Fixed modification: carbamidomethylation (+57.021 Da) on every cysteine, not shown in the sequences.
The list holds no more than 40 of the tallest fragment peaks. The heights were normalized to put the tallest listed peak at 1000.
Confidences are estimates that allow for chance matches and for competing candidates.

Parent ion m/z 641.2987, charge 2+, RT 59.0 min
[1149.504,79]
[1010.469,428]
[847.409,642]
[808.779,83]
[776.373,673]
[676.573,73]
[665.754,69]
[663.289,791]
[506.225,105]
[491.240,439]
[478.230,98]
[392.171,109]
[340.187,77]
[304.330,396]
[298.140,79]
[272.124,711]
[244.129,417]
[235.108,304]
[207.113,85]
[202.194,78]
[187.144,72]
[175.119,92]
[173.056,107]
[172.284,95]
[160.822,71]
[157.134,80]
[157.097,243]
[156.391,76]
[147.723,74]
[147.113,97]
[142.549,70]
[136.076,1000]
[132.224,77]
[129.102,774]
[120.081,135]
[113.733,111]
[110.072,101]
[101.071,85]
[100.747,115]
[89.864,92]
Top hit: DGVYALGDVCGR [0.99]
Formula: C53H84N16O19S; Theoretical neutral mass: 1280.5819 Da; Intensity explained: 75%
Peak labels: GV-CO internal = 129.102, imm(Y) = 136.076, GV internal = 157.097, b2 = 173.056, y1 = 175.119, YA-CO internal = 207.113, YA internal = 235.108, a3 = 244.129, b3 = 272.124, y3 = 392.171, a5 = 478.230, y4 = 491.240, b5 = 506.225, y6 = 663.289, y7 = 776.373, y8 = 847.409, y9 = 1010.469

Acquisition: The sample was digested using trypsin. Run on Q Exactive.